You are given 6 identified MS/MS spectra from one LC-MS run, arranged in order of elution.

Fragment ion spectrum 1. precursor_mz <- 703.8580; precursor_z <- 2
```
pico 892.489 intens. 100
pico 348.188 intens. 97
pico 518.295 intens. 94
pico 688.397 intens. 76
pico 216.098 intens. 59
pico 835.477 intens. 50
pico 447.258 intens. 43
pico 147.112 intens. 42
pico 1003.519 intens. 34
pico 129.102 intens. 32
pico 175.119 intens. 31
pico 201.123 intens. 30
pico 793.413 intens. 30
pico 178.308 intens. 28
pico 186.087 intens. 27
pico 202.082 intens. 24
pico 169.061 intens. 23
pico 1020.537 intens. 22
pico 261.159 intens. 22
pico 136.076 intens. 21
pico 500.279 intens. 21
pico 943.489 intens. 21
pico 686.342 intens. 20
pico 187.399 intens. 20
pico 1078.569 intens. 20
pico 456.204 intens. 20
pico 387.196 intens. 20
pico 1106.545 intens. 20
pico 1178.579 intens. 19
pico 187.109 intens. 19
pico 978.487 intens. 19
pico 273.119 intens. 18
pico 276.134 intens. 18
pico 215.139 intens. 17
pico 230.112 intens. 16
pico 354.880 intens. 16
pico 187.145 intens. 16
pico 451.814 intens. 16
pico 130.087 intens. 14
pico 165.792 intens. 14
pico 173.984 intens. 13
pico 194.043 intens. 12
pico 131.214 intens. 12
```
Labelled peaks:
ion	m/z
y1	147.112
y3	261.159
y4	348.188
y5	447.258
y6	518.295
y8	688.397
y9	835.477
y10	892.489
y11	1020.537
b2	186.087
b3	273.119
y1-H2O	129.102
y1-NH3	130.087
y2-NH3	187.109
y6-H2O	500.279
y11-NH3	1003.519
b2-NH3	169.061
int. NS	202.082
Best match: ANSNQGFGIAVSGGK
Posterior probability: 0.99
Monoisotopic mass: 1405.6950 Da | Intensity explained: 59% | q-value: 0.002 | Neutral mass: 1405.701 Da

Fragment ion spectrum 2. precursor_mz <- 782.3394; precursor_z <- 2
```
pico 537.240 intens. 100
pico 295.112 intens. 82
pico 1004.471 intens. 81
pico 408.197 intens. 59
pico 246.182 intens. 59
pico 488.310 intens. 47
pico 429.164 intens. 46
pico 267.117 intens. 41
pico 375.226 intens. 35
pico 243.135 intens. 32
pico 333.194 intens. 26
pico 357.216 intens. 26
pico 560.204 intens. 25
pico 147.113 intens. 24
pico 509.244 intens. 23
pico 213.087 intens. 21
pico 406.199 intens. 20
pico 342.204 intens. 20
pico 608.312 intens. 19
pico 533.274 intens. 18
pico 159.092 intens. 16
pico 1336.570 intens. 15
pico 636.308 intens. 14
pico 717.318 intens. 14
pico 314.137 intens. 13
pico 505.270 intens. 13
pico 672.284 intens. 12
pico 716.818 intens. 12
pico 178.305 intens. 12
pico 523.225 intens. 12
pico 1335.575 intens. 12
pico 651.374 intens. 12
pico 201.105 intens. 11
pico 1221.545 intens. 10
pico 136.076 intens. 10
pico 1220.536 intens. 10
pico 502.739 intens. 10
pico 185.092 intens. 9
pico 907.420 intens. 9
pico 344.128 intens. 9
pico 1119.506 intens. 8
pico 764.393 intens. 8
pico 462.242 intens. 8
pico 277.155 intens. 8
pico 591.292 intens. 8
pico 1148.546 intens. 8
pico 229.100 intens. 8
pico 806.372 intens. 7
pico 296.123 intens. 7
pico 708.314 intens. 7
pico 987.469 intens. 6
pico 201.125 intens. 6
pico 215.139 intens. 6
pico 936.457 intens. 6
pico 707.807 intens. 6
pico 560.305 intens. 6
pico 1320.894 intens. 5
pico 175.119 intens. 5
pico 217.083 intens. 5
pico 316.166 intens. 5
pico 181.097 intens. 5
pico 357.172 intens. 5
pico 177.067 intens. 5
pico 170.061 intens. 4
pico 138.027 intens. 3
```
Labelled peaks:
ion	m/z
y1	147.113
y2	333.194
y3	462.242
y4	533.274
y7	806.372
y8	907.420
y9	1004.471
y9 2+	502.739
y10	1119.506
y12	1335.575
y13 2+	716.818
b2	229.100
b3	344.128
b5	560.204
y2-NH3	316.166
y6-H2O	717.318
y13-H2O 2+	707.807
a2	201.105
int. PDT-H2O	296.123
int. PDT	314.137
int. PDTD	429.164
imm W	159.092
y13-H2O 2+ iso1	708.314
y12 iso1	1336.570
Best match: MPDTDPTASDAEWK
Posterior probability: 0.99
Monoisotopic mass: 1562.6559 Da | Intensity explained: 33% | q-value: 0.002 | Neutral mass: 1562.664 Da

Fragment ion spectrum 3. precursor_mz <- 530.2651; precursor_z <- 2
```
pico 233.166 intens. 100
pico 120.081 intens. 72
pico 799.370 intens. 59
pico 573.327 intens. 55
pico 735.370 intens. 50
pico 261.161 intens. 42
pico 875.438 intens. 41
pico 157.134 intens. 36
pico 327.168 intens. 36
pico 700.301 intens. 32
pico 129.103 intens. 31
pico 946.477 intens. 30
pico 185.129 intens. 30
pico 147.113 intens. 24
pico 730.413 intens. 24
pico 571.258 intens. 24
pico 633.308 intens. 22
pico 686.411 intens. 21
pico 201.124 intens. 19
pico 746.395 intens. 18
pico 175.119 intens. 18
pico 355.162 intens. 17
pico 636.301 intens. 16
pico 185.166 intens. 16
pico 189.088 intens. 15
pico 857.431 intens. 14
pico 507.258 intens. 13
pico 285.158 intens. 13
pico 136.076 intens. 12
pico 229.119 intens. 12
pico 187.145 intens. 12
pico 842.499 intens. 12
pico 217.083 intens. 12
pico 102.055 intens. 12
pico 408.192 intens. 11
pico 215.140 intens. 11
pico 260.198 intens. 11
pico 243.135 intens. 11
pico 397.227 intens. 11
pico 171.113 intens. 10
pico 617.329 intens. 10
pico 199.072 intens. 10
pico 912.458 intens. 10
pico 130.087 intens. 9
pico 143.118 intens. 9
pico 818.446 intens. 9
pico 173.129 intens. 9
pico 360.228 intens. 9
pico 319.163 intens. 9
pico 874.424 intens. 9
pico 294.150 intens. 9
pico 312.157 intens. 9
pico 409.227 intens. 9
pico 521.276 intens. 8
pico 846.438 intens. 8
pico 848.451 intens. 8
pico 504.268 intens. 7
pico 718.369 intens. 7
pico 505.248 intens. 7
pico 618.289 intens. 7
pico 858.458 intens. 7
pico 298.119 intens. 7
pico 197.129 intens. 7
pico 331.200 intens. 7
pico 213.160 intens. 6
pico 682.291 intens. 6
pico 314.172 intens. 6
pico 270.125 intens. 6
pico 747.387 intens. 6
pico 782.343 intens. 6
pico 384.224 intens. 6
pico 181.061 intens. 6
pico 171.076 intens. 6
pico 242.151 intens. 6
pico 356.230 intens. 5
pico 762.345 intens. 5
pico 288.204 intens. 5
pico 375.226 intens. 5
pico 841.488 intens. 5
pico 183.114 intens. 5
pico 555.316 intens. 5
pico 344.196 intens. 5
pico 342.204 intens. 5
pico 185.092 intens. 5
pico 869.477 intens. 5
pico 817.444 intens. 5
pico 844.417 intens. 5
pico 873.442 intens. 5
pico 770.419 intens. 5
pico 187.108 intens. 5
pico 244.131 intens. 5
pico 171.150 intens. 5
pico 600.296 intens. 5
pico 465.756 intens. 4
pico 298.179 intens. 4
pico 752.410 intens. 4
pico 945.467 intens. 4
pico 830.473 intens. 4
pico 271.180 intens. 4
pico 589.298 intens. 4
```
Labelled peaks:
ion	m/z
y1	147.113
y2	294.150
y3	408.192
y4	571.258
y5	700.301
y6	799.370
y7	912.458
b2	261.161
b3	360.228
y1-H2O	129.103
y1-NH3	130.087
y3-CH4SO	344.196
y4-CH4SO	507.258
y5-CH4SO	636.301
y5-H2O	682.291
y6-CH4SO	735.370
y6-NH3	782.343
y7-CH4SO	848.451
a2	233.166
int. LVE	342.204
imm E	102.055
imm F	120.081
imm Y	136.076
Best match: FLVEYNM[+15.9949]K
Posterior probability: 0.99
Monoisotopic mass: 1058.5107 Da | Intensity explained: 40% | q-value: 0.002 | Neutral mass: 1058.516 Da

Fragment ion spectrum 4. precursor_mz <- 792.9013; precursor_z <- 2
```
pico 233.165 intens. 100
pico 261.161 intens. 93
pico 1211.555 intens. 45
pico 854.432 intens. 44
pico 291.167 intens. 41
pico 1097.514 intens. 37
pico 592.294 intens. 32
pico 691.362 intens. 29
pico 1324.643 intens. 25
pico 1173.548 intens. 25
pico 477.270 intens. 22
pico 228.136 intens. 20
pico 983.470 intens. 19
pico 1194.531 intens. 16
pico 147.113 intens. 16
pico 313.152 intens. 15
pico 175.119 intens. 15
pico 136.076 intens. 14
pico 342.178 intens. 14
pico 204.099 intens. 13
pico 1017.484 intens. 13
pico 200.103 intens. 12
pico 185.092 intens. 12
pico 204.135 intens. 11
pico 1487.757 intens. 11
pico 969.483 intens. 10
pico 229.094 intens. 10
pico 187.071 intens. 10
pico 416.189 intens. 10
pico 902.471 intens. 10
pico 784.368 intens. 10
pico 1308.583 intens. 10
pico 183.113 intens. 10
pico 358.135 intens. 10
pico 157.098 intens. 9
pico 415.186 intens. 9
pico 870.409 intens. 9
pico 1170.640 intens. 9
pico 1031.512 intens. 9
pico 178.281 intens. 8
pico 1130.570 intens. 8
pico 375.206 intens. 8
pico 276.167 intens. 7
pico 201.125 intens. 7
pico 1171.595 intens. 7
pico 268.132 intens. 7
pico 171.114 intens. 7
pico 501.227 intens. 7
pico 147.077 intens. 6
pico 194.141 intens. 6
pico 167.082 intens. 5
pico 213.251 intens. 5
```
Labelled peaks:
ion	m/z
y1	147.113
y2	204.135
y3	291.167
y5	477.270
y6	592.294
y7	691.362
y8	854.432
y9	983.470
y10	1097.514
y11	1211.555
y12	1324.643
b2	261.161
y11-NH3	1194.531
a2	233.165
int. IN	228.136
int. NN	229.094
int. INN	342.178
int. NNE	358.135
int. FIN	375.206
imm Y	136.076
Best match: LFINNEYVDSVSGK
Posterior probability: 0.99
Monoisotopic mass: 1583.7831 Da | Intensity explained: 66% | Neutral mass: 1583.788 Da

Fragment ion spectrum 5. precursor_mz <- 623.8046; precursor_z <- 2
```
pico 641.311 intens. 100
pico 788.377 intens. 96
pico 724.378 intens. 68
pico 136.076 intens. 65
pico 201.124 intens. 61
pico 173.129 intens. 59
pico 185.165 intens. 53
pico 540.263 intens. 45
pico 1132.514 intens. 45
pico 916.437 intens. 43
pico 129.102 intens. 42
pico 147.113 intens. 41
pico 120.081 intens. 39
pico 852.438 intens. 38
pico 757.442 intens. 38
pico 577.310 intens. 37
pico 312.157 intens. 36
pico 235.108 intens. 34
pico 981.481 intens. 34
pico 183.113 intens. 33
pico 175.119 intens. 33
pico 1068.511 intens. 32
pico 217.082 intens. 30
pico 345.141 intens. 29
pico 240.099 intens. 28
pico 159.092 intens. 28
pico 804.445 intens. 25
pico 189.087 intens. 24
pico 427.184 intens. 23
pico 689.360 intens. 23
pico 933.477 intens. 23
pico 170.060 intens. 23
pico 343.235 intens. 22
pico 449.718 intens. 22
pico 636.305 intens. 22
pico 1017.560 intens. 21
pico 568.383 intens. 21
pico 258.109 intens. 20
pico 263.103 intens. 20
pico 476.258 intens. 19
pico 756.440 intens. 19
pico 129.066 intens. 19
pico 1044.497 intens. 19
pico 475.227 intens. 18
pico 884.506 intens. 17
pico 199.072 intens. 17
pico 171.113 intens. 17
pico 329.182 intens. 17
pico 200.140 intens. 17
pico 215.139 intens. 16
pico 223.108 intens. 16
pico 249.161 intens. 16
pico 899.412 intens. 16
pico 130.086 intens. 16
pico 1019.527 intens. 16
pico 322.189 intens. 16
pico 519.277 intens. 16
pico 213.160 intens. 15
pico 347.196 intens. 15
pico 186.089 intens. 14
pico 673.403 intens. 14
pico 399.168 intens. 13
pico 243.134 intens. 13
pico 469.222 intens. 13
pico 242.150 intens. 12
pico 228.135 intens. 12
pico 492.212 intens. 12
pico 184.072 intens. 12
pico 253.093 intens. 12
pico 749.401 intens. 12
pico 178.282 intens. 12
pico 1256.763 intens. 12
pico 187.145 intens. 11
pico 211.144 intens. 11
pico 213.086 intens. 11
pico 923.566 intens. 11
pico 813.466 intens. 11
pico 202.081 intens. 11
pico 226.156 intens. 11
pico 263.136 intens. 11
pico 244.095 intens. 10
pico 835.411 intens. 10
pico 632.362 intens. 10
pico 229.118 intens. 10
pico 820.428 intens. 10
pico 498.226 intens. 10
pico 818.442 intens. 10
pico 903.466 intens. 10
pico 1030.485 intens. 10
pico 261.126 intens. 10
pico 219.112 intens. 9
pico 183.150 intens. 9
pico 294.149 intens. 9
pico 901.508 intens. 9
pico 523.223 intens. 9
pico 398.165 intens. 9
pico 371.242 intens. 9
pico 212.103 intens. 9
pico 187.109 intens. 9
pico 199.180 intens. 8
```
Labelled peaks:
ion	m/z
y1	147.113
y2	294.149
y4	523.223
y5	636.305
y7	820.428
b2	199.072
b3	312.157
b4	427.184
b5	498.226
y1-H2O	129.102
y1-NH3	130.086
Best match: [-17.0265]-QSLDALLNDM[+15.9949]K
Posterior probability: 0.90
Monoisotopic mass: 1245.5911 Da | Intensity explained: 10% | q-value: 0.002 | Neutral mass: 1245.595 Da

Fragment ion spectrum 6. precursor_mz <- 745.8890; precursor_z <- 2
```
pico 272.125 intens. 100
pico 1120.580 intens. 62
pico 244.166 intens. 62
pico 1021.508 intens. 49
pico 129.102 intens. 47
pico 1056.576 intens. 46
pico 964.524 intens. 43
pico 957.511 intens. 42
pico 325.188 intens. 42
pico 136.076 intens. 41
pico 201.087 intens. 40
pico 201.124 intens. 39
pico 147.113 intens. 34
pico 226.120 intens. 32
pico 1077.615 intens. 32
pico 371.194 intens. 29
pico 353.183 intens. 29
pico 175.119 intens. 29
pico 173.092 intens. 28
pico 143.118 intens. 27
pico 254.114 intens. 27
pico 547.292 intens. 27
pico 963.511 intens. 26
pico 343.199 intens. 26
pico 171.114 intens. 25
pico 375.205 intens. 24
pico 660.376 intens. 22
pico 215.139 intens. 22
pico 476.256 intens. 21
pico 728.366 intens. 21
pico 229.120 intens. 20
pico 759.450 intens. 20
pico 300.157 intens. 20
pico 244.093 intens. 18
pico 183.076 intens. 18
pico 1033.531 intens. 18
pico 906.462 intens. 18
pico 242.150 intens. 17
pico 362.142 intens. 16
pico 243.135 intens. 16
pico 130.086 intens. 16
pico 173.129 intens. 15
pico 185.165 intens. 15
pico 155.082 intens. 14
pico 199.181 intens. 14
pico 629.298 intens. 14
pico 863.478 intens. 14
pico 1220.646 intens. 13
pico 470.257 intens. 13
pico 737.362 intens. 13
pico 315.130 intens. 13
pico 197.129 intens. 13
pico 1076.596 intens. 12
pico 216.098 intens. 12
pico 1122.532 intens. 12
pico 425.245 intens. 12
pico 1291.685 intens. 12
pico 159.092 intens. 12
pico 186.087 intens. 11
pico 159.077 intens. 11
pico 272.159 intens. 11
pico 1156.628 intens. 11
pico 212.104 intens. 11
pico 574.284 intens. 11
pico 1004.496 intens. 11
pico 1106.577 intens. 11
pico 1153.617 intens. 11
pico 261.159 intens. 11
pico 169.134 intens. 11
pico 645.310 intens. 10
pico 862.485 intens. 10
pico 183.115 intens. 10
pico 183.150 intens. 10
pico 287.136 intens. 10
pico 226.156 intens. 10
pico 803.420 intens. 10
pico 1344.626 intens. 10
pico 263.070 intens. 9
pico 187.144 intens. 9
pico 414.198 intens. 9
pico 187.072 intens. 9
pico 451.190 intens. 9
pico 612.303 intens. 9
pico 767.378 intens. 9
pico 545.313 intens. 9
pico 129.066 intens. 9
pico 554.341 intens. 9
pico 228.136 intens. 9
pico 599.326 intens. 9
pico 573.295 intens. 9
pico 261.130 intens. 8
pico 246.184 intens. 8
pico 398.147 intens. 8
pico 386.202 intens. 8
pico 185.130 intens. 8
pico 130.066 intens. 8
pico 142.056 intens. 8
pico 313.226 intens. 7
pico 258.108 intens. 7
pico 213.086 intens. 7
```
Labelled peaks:
ion	m/z
y1	147.113
y2	244.166
y3	375.205
y4	476.256
y5	547.292
y6	660.376
y7	759.450
y9	1021.508
y10	1120.580
b2	201.087
b3	272.125
b4	371.194
b5	470.257
y1-H2O	129.102
y1-NH3	130.086
y2-H2O	226.156
y9-CH4SO	957.511
y10-CH4SO	1056.576
b2-H2O	183.076
b3-H2O	254.114
b4-H2O	353.183
a2	173.092
a4	343.199
int. AAV	242.150
int. VDM[+15.9949]	362.142
Best match: EAAVVDM[+15.9949]VLATMPK
Posterior probability: 0.99
Monoisotopic mass: 1489.7520 Da | Intensity explained: 43% | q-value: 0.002 | Neutral mass: 1489.763 Da

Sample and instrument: enzyme=trypsin. Spectrometer: Orbitrap Fusion Lumos.